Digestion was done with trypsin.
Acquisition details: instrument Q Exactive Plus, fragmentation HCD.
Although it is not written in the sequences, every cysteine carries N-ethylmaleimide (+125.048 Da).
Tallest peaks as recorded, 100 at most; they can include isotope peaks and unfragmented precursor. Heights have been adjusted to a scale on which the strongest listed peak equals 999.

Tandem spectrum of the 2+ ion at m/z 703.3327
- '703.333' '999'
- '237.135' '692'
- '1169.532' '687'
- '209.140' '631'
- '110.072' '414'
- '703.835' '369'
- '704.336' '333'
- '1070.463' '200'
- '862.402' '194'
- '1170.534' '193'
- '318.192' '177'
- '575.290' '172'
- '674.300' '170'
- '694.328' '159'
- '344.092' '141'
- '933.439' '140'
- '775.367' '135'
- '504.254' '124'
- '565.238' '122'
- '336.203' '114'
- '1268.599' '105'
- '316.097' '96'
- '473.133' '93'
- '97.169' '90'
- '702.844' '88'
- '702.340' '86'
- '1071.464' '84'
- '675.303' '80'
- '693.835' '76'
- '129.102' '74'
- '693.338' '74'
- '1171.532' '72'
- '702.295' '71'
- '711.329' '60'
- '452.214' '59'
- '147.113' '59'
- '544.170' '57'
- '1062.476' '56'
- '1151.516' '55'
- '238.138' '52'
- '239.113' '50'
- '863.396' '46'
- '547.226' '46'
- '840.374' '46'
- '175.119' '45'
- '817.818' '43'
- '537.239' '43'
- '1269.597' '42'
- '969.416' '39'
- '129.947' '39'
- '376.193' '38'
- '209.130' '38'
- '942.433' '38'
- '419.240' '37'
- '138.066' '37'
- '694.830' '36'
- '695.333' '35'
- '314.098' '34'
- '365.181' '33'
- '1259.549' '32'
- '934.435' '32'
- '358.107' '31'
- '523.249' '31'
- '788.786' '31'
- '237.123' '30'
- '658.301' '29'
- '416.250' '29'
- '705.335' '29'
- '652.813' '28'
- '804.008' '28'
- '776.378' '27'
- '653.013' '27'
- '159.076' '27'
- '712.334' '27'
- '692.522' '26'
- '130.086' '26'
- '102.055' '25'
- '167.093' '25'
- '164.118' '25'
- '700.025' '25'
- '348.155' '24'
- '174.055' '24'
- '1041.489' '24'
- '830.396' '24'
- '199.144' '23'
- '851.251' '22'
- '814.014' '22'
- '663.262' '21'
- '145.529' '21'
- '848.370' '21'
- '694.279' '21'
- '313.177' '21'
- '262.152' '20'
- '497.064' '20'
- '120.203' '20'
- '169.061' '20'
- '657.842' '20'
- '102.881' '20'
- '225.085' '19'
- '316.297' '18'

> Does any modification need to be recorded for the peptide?
Yes, the peptide has dioxidation on W11.

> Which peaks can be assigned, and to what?
y(1) +K 147.113 | y(2) +W(+31.99) 365.181 | y(3) +S 452.214 | y(4) +A 523.249 | y(6) +ST 711.329 | y(7) +E 840.374 | y(8) +E 969.416 | y(9) +T 1070.463 | y(10) +V 1169.532 | y(11) +V 1268.599 | b(2) +HV 237.135 | b(3) +V 336.203 | b(10) 1041.489 | b(11) +W(+31.99) 1259.549 | y(1)-18 129.102 | y(1)-17 130.086 | y(2)-17 348.155 | y(10)-18 1151.516 | b(3)-18 318.192 | b(4)-18 419.240 | a(2) 209.140 | prec-18^2 694.328 | prec^2 703.333 | internal AS 159.076 | internal VV 199.144 | immonium E 102.055 | immonium H 110.072 | b(2) 13C 238.138 | prec-18^2 13C 694.830 | prec-18^2 13C2 695.333 | prec^2 13C 703.835 | prec^2 13C2 704.336 | y(6) 13C 712.334 | y(9) 13C 1071.464 | y(10) 13C 1170.534 | y(10) 13C2 1171.532 | y(11) 13C 1269.597

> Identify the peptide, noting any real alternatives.
- HVVTEESTASW(+31.99)K (good, 90%)

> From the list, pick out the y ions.
y1, y2, y3, y4, y6, y7, y8, y9, y10 and y11.

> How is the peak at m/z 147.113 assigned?
At m/z 147.113: y(1), corresponding to the last residue (K), charge 1+.

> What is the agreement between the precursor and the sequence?
Calculated m/z 703.3333 implies an error of -0.9 ppm.